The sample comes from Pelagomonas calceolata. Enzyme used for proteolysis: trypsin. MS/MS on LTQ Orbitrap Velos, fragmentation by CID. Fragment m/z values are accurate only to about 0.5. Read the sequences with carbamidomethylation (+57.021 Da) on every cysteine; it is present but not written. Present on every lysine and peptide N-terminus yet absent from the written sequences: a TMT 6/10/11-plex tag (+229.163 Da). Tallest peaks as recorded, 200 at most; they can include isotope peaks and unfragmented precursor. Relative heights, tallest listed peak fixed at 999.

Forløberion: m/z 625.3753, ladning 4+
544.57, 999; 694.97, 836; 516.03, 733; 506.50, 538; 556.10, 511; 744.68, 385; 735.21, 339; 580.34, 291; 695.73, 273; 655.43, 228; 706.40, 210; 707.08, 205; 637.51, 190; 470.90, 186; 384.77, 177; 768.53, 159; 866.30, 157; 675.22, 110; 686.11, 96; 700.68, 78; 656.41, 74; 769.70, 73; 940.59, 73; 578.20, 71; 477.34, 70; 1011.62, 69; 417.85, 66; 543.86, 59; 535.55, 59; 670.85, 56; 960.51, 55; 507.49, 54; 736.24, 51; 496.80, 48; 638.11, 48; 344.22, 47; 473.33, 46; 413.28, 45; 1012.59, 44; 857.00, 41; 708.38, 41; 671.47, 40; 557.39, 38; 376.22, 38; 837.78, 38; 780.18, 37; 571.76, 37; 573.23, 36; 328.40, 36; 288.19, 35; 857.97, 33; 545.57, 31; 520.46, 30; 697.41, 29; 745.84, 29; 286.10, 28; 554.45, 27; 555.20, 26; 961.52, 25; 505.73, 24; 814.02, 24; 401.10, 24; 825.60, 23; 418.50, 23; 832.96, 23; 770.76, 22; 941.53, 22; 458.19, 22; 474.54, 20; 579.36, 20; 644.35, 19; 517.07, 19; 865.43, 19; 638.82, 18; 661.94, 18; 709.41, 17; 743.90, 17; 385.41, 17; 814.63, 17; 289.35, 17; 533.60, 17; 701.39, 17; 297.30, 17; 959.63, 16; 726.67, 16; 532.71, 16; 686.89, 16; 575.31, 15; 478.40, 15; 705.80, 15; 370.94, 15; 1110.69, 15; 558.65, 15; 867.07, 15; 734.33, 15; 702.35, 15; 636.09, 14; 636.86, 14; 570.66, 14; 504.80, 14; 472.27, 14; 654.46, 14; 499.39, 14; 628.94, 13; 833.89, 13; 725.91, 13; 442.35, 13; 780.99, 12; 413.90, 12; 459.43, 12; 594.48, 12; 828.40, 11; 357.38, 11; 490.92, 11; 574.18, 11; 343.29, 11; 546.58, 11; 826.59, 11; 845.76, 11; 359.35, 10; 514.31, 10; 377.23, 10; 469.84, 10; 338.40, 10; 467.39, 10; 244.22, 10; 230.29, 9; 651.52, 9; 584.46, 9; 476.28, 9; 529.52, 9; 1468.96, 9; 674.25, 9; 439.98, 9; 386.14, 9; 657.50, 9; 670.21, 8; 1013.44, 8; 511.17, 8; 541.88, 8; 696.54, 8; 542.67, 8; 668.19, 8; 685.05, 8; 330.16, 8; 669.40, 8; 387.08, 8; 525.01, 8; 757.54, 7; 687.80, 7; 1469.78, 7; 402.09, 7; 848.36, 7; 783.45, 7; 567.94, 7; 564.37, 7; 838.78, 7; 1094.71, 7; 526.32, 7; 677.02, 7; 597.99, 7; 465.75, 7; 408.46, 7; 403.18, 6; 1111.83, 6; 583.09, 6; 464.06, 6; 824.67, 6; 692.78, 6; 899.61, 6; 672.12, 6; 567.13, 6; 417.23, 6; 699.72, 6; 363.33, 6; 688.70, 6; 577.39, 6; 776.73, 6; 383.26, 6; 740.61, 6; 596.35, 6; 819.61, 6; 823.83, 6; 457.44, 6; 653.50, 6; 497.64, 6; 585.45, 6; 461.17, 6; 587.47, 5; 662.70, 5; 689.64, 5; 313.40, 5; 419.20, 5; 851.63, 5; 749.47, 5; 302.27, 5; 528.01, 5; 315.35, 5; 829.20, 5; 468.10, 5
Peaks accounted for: y1 +K at 376.22 | y2 +T at 477.34 | y3²⁺ +K at 417.85 | y5²⁺ +PV at 516.03 | y6²⁺ +G at 544.57 | y7²⁺ +A at 580.34 | y9²⁺ +DD at 694.97 | y10²⁺ +V at 744.68 | y11²⁺ +A at 780.18 | y13²⁺ +GD at 866.30 | b4 at 655.43 | b5 +I at 768.53 | b5²⁺ at 384.77 | b6 +G at 825.60 | b7 +D at 940.59 | b7²⁺ at 470.90 | b8²⁺ +A at 506.50 | b9²⁺ +V at 556.10 | b11²⁺ +DD at 670.85 | b12²⁺ +A at 706.40 | b13²⁺ +G at 735.21 | b15²⁺ +PV at 832.96 | y9-H2O²⁺ at 686.11 | y13-H2O²⁺ at 857.00 | b12-H2O²⁺ at 697.41 | y8²⁺ or b4-H2O at 637.51 | y1 iso1 at 377.23 | y2 iso1 at 478.40 | b4 iso1 at 656.41 | b5 iso1 at 769.70 | b6 iso1 at 826.59 | b7 iso1 at 941.53
Candidate peptides:
  IVNVIGDAVDDAGPVKTK: 99%
PTMs: only the fixed ones | Elemental formula: C103[13C]12H195N24[15N]3O33 | Precursor mass error: -0.1 ppm | Matched intensity: 67% | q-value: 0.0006 | From protein: ATP synthase subunit beta (PECAL_5P13680, A0A8J2STP4) | Protein's organism: Pelagomonas calceolata | Order taken from the database: I1-V4, P14-V15